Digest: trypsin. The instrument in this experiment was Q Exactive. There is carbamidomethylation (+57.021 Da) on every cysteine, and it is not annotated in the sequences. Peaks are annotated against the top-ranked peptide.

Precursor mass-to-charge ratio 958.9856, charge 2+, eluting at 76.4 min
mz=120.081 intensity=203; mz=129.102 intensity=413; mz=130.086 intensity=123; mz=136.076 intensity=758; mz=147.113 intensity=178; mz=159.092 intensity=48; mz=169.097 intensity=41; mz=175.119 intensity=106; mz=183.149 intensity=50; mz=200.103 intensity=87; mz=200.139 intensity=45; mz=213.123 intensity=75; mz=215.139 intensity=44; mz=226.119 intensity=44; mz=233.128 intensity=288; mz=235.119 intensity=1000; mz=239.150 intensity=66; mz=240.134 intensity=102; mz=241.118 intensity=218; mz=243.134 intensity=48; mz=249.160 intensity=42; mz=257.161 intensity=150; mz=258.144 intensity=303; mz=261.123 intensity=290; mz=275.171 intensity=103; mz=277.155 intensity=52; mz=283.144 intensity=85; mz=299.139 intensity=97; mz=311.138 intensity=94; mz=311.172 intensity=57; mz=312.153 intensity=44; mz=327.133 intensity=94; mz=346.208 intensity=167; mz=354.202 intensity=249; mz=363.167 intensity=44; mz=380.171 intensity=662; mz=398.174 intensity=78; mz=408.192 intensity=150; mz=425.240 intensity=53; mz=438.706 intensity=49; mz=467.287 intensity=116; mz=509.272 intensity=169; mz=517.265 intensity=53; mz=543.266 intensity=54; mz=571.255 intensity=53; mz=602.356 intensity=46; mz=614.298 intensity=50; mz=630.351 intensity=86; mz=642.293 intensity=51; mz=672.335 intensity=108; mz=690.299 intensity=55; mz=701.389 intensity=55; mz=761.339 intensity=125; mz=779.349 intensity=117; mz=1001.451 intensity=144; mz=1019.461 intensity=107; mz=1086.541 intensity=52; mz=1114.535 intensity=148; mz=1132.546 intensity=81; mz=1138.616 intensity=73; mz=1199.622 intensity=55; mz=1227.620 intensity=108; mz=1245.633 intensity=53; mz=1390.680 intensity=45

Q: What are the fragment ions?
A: 147.113 y1 +K, 275.171 y2 +Q, 346.208 y3 +A, 509.272 y4 +Y, 672.335 y5 +Y, 1138.616 y9, 235.119 b2 +HP, 779.349 b6, 438.706 b7++ +P, 1019.461 b8 +E[Methyl], 1132.546 b9 +L, 1245.633 b10 +L, 129.102 y1-H2O, 130.086 y1-NH3, 257.161 y2-H2O, 258.144 y2-NH3, 380.171 b3-H2O, 690.299 b5-H2O, 761.339 b6-H2O, 1001.451 b8-H2O, 1114.535 b9-H2O, 1227.620 b10-H2O, 1390.680 b11-H2O, 169.097 int AP, 200.103 int AQ, 213.123 int PE[Methyl]-CO, 233.128 int PY-CO, 241.118 int PE[Methyl], 249.160 int LY-CO, 261.123 int PY, 277.155 int LY, 283.144 int YF-CO, 299.139 int YY-CO, 311.138 int YF, 312.153 int APE[Methyl], 327.133 int YY, 354.202 int PE[Methyl]L, 363.167 int YAQ, 398.174 int YYA, 408.192 int PYF, 425.240 int APE[Methyl]L, 467.287 int PE[Methyl]LL, 571.255 int PYFY, 630.351 int PE[Methyl]LLY, 642.293 int PYFYA, 120.081 imm(F), 136.076 imm(Y)

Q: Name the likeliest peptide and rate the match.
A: HPYFYAPE[Methyl]LLYYAQK [0.90]

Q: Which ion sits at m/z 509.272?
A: At m/z 509.272: y4, corresponding to the last 4 residues (YAQK), charge 1+.